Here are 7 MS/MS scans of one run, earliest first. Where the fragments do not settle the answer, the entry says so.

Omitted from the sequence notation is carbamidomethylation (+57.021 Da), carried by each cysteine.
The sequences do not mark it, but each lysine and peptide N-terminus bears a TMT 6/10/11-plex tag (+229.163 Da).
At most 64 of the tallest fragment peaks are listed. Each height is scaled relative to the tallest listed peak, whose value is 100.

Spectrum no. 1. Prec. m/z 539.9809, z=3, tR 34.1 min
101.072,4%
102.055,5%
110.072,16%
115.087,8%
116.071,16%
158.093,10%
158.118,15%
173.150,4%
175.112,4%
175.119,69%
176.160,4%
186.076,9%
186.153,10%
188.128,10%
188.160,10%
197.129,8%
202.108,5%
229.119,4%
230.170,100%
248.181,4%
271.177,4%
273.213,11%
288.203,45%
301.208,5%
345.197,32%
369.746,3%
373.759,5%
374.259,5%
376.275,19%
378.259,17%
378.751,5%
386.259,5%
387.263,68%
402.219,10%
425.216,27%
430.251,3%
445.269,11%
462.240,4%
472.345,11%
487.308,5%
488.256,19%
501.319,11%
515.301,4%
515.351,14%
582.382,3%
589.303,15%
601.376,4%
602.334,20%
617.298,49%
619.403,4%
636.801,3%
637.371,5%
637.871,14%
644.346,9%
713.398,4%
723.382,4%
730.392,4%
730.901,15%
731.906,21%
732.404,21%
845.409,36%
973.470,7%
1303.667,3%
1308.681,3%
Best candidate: DE[+14.0157]EIDQLKR (0.90)
PTMs: methylation on E2
Cleavages seen: 6 of 8
Labelled peaks: 101.072 imm. Q, 102.055 imm. E, 158.093 y1-NH3, 175.119 y1, 230.170 tag ion, 345.197 b1, 378.751 y4-NH3++, 387.263 y4++, 488.256 b2, 501.319 y6++, 515.351 y2-NH3, 589.303 a3, 617.298 b3, 637.371 y8++, 713.398 b8-H2O++, 845.409 b5, 973.470 b6

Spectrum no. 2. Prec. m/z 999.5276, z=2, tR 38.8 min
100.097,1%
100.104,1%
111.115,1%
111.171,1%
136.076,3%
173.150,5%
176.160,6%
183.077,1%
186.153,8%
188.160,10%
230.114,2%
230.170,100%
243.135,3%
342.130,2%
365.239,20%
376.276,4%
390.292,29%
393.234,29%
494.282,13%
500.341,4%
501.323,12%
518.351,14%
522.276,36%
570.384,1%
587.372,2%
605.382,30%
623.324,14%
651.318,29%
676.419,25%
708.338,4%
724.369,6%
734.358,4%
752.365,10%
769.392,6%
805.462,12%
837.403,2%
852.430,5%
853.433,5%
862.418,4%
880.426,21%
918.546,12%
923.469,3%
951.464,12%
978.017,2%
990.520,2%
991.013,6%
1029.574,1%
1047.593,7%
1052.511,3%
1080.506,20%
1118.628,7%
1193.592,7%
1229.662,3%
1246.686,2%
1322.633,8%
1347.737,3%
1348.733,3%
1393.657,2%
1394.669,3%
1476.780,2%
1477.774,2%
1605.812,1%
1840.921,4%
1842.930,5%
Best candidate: none found

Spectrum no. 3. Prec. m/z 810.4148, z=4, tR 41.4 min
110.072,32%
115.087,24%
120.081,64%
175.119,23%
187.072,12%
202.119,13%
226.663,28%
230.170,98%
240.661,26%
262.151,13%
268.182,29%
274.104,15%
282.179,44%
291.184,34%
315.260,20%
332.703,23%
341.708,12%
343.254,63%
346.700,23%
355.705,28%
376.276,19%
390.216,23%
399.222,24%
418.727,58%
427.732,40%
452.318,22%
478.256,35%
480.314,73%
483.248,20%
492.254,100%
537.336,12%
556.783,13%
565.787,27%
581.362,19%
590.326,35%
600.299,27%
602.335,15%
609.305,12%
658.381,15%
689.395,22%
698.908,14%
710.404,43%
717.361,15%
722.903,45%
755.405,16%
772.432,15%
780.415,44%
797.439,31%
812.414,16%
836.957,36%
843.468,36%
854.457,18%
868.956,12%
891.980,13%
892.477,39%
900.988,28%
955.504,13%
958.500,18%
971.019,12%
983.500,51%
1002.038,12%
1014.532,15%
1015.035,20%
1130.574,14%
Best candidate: LHTESGEFSRQ[+0.9840]LDEKDAM[+15.9949]VSQLSR (0.70); alternatively LHTESGEFSRQLDEKDAM[+15.9949]VSQLSR as its M+1 isotope (0.15)
Labelled peaks (first sequence): 110.072 imm. H, 120.081 imm. F, 175.119 y1, 187.072 internal GE, 230.170 tag ion, 240.661 b2++, 262.151 y2, 274.104 internal ESG, 282.179 b3-H2O++, 291.184 b3++, 315.260 a1, 343.254 b1, 346.700 b4-H2O++, 355.705 b4++, 390.216 b5-H2O++, 399.222 b5++, 418.727 b6-H2O++, 427.732 b6++, 452.318 a2, 480.314 b2, 483.248 b7-H2O++, 492.254 b7++, 556.783 b8-H2O++, 565.787 b8++, 581.362 b3, 590.326 y5, 600.299 b9-H2O++, 602.335 internal DEK, 609.305 b9++, 689.395 y6, 710.404 b4, 717.361 internal DEKD, 772.432 y7-CH4SO, 780.415 y12-CH4SO++, 797.439 b5, 812.414 y12++, 836.957 y13-CH4SO++, 843.468 y8-CH4SO, 854.457 b6, 868.956 y13++, 955.504 a7, 958.500 y9-CH4SO, 983.500 b7, 1130.574 b8

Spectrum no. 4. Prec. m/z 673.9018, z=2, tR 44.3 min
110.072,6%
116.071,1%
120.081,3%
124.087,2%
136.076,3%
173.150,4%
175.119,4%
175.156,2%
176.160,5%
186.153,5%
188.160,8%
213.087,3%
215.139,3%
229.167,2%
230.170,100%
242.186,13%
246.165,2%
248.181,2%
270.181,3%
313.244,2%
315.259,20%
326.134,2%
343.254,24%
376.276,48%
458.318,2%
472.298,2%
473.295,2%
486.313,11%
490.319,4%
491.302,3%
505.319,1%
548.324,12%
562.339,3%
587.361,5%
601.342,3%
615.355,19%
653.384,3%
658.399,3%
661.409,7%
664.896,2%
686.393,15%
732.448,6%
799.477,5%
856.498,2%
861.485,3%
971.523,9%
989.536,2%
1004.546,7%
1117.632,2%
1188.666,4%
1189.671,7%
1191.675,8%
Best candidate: IE[+14.0157]EALGDK (0.85)
PTMs: methylation on E2
Cleavages seen: 7 of 7
Labelled peaks: 230.170 tag ion, 315.259 a1, 343.254 b1, 376.276 y1, 458.318 a2, 473.295 y2-H2O, 486.313 b2, 491.302 y2, 548.324 y3, 587.361 a3, 615.355 b3, 658.399 a4, 661.409 y4, 664.896 precursor-H2O++, 686.393 b4, 732.448 y5, 799.477 b5, 856.498 b6, 861.485 y6, 971.523 b7, 1004.546 y7

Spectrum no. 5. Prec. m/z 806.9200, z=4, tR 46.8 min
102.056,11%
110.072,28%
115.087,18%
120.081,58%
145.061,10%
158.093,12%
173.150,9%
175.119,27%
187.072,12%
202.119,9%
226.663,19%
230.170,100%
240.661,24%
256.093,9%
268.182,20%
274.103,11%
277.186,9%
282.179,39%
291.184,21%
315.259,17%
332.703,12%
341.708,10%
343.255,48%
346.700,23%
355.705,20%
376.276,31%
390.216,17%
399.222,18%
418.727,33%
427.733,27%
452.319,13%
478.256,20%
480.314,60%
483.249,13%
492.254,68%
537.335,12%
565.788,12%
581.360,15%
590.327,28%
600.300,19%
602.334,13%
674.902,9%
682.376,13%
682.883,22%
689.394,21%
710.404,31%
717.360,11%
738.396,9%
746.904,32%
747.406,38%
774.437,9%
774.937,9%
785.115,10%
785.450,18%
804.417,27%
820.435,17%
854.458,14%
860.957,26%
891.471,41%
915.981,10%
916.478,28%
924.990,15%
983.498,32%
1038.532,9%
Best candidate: LHTESGEFSRQ[+0.9840]LDEKDAMVSQLSR as its M+2 isotope (0.70); alternatively LHTESGEFSRQLDEKDAMVSQLSR as its M+3 isotope (0.20)
Labelled peaks (first sequence): 102.056 imm. E, 110.072 imm. H, 120.081 imm. F, 145.061 internal SG, 158.093 y1-NH3, 175.119 y1, 187.072 internal GE, 230.170 tag ion, 240.661 b2++, 256.093 internal ESG-H2O, 274.103 internal ESG, 282.179 b3-H2O++, 291.184 b3++, 315.259 a1, 343.255 b1, 346.700 b4-H2O++, 355.705 b4++, 390.216 b5-H2O++, 399.222 b5++, 418.727 b6-H2O++, 427.733 b6++, 452.319 a2, 480.314 b2, 483.249 b7-H2O++, 492.254 b7++, 565.788 b8++, 581.360 b3, 590.327 y5, 600.300 b9-H2O++, 602.334 internal DEK, 682.376 y10++, 682.883 y10++ iso1, 689.394 y6, 710.404 b4, 717.360 internal DEKD, 738.396 y11-NH3++, 746.904 y11++, 747.406 y11++ iso1, 804.417 y12++, 820.435 y7, 854.458 b6, 860.957 y13++, 891.471 y8, 916.478 y14-H2O++, 983.498 b7, 1038.532 y16-NH3++

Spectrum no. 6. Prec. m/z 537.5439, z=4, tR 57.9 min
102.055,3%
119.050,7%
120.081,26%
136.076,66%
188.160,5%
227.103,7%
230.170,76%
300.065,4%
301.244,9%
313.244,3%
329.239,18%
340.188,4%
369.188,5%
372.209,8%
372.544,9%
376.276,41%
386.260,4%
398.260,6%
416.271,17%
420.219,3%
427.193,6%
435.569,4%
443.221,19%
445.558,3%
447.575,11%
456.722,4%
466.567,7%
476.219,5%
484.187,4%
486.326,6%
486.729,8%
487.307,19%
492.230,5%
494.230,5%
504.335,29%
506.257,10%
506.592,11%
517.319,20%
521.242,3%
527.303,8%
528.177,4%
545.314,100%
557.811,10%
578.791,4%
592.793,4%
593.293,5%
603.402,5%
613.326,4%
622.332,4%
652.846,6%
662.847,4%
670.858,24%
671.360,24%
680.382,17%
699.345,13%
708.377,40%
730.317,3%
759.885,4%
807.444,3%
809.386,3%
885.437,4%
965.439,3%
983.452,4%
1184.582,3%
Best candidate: VSEYVPEIVNFVQK plus a calcium ion in place of two protons (+37.947 Da), site not determined (0.90)
Labelled peaks: 102.055 imm. E, 120.081 imm. F, 136.076 imm. Y, 230.170 tag ion, 301.244 a1, 329.239 b1, 376.276 y1, 398.260 b2-H2O, 416.271 b2, 486.326 y2-H2O, 487.307 y2-NH3, 504.335 y2, 517.319 a3, 527.303 b3-H2O, 545.314 b3, 603.402 y3, 613.326 y8-H2O++, 622.332 y8++, 670.858 y9++, 671.360 y9++ iso1, 680.382 a4, 708.377 b4, 807.444 b5, 1184.582 b8

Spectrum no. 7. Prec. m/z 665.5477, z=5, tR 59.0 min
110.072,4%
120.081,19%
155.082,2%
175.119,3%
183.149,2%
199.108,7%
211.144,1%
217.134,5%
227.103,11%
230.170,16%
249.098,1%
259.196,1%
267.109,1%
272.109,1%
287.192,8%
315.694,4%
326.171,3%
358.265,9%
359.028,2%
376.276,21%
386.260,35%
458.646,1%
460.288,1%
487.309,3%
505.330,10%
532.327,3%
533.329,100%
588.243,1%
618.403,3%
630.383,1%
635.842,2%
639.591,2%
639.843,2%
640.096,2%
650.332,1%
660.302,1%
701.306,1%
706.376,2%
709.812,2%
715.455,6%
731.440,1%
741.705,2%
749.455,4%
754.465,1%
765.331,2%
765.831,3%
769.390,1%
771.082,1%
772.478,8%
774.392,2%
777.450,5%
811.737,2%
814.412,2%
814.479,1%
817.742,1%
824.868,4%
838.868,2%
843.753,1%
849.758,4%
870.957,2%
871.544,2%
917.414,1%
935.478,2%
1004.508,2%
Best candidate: GVFPFPEVSQHELSEINQFVGPLEK with a calcium ion in place of two protons (+37.947 Da); the site is not settled (0.90)
Labelled peaks: 110.072 imm. H, 120.081 imm. F, 155.082 internal GP, 183.149 internal PL-CO, 199.108 internal PE-CO, 211.144 internal PL, 227.103 internal PE, 230.170 tag ion, 249.098 internal HE-H2O, 259.196 a1, 267.109 internal HE, 287.192 b1, 326.171 internal PEV, 358.265 a2, 376.276 y1, 386.260 b2, 487.309 y2-H2O, 505.330 a3, 533.329 b3, 618.403 y3, 630.383 b4, 715.455 y4, 749.455 a5, 754.465 y5-H2O, 772.478 y5, 774.392 y18+++, 777.450 b5, 814.412 y12++, 849.758 y20+++, 870.957 y13++, 871.544 y6, 935.478 y14++

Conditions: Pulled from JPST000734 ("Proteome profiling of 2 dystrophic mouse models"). The sample is from Mus musculus. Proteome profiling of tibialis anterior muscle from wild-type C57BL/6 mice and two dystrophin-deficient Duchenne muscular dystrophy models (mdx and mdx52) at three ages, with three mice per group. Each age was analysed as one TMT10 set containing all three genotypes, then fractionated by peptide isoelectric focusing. Recorded for this sample: strain: C57BL/6 background; material: tibialis anterior muscle; health: mixed: healthy and Duchenne muscular dystrophy models; time: 80 weeks of age; multiplexed genotypes: wild type, mdx, mdx52 (3 mice each); fraction: IEF fraction 49. Peptides were produced with trypsin as the protease. The mass spectrometer used was Q Exactive, with HCD as the fragmentation method.